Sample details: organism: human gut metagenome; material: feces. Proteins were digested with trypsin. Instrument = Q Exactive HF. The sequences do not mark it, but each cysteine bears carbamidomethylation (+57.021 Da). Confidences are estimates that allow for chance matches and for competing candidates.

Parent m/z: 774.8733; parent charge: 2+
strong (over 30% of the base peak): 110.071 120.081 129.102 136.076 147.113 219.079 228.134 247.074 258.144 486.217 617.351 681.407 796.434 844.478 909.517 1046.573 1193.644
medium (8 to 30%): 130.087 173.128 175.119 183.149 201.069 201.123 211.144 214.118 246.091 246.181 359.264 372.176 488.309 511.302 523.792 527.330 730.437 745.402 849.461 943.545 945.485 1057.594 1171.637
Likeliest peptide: MDMNNVNIEEIVK
Est. probability: 99%
Close rivals: n/a
PTMs: none
Molecular formula: C64H109N17O23S2
Calculated mass: 1547.7324 Da
Intensity explained: 44%
Bonds covered: 11 of 12
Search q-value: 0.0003
Neutral mass: 1547.732 Da
Matched peaks: 247.07 = b2; 844.48 = y7; 147.11 = y1; 219.08 = a2; 129.10 = y1-18; 486.22 = NIEE internal; 617.35 = y5; 246.18 = y2; 943.55 = y8; 1057.59 = y9; 130.09 = y1-17; 488.31 = y4; 372.18 = IEE internal; 730.44 = y6; 359.26 = y3; 1171.64 = y10